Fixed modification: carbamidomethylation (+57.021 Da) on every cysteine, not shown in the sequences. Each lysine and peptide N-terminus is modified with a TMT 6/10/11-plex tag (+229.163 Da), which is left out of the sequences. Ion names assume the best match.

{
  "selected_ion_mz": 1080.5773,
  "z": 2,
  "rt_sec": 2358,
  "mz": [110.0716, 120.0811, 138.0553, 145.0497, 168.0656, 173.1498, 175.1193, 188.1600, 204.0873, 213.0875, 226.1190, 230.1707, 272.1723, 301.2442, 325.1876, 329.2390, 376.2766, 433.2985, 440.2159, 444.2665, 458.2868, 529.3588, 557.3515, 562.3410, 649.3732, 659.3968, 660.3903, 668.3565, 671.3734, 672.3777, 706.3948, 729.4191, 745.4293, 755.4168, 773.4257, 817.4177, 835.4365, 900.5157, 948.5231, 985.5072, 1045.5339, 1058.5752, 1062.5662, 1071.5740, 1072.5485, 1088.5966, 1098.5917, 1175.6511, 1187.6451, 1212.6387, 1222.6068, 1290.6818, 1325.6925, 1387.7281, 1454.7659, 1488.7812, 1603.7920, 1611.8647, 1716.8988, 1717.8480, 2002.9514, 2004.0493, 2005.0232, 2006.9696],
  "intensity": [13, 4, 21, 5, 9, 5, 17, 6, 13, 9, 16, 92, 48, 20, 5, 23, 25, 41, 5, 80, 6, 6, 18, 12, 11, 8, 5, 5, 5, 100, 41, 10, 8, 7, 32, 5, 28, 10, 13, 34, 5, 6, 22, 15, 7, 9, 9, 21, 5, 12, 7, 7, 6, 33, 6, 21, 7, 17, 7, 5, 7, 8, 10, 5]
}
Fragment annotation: 213.09 is internal PD; 230.17 is cleaved tag; 301.24 is a1; 329.24 is b1; 376.28 is y1; 433.30 is y2; 440.22 is internal PDIN; 444.27 is b2; 529.36 is a3; 557.35 is b3; 562.34 is y3; 649.37 is y4; 672.38 is b4; 706.39 is y5; 745.43 is a5; 755.42 is b5-H2O; 773.43 is b5; 835.44 is y6; 948.52 is y7; 985.51 is b7; 1045.53 is y8-NH3; 1062.57 is y8; 1071.57 is precursor-H2O++; 1098.59 is b8; 1175.65 is y9; 1212.64 is b9; 1290.68 is y10; 1387.73 is y11; 1454.77 is b11; 1488.78 is y12; 1603.79 is y13; 1716.90 is y14
Suggested sequence: VDIDTPDINIEGSEGK (0.99)
Chemical formula: C87[13C]8H156N20[15N]2O34
Monoisotopic mass: 2159.1363 Da
Precursor error: +1.7 ppm
Share of listed intensity explained: 71%
Bond coverage: 15 of 15
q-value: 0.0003
Protein: Neuroblast differentiation-associated protein AHNAK (AHNAK, Q09666)
Location: 3712-3727
Measured neutral mass: 2159.140 Da
Residues the ladder does not order: none

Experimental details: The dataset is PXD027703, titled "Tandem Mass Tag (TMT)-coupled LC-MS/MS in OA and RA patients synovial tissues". Biological source: Homo sapiens. Sample details: run type: fraction series; material: synovial tissue; mixed groups: rheumatoid arthritis pools and osteoarthritis pools; extract: high pH reversed-phase peptide fraction. Proteins were digested with trypsin. Mass spectrometer Q Exactive, fragmentation HCD.